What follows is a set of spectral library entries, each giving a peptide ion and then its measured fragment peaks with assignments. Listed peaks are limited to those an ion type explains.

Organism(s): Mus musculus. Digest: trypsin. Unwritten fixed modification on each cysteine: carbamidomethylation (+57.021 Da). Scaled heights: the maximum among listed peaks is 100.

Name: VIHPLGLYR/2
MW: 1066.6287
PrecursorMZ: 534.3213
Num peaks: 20
110.072 59 H immonium
136.076 8 Y immonium
171.113 4 internal-LG
175.119 10 y1
183.149 7 internal-PL-CO
185.165 9 a2
211.145 4 internal-PL
235.120 6 internal-HP
251.150 4 internal-IH
268.165 2 internal-PLG
332.208 7 b3-H2O
350.218 28 b3
359.715 10 y6++
381.250 3 internal-PLGL
428.245 21 y7++
508.287 7 y4
621.371 10 y5
701.399 4 y6-NH3
718.424 100 y6
855.482 13 y7
Estimated confidence: 0.99

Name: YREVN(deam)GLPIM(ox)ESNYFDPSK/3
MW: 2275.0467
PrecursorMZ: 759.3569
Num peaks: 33
102.055 5 E immonium
120.081 14 F immonium
129.102 21 y1-H2O
130.086 5 y1-NH3
136.076 31 Y immonium
147.113 14 y1
157.097 7 y3-H2O++
183.149 28 internal-LP-CO
185.092 6 internal-PS
211.144 17 internal-LP
213.087 8 internal-DP
234.145 8 y2
277.085 6 internal-M(ox)E
313.186 5 y3-H2O
331.197 57 y3
358.178 16 internal-PIM(ox)
446.220 11 y4
465.739 7 b8++
487.223 5 internal-PIM(ox)E
593.292 11 y5
663.310 19 b5
690.326 6 y12-CH4SO++
720.331 28 b6
722.327 14 y12++
805.420 37 a7
833.415 100 b7
870.400 10 y7
957.430 17 y8
1015.552 10 a9
1043.551 15 b9
1086.473 16 y9
1169.513 11 y10-CH4SO
1233.508 15 y10
Estimated confidence: 0.95

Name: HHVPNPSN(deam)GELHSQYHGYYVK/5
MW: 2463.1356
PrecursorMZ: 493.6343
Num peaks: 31
101.071 9 Q immonium
110.072 65 H immonium
129.102 76 y1-H2O
130.086 31 y1-NH3
136.076 38 Y immonium
147.113 54 y1
157.097 10 internal-PS-CO
167.081 18 internal-PS-H2O
185.092 9 internal-PS
212.103 24 internal-PN
223.155 9 internal-LH-CO
246.181 12 y2
251.150 14 internal-LH
275.125 62 b2
293.148 19 b5++
356.183 100 b3-H2O
374.193 82 b3
565.928 10 y14+++
572.773 15 y9++
585.290 23 b5
594.938 11 y15+++
627.293 22 y16+++
629.331 19 y5
632.308 10 y10-H2O++
641.306 15 y10++
697.850 10 y11++
766.390 10 y6
790.875 12 y13++
848.388 12 y14++
891.904 19 y15++
1144.544 10 y9
Estimated confidence: 0.98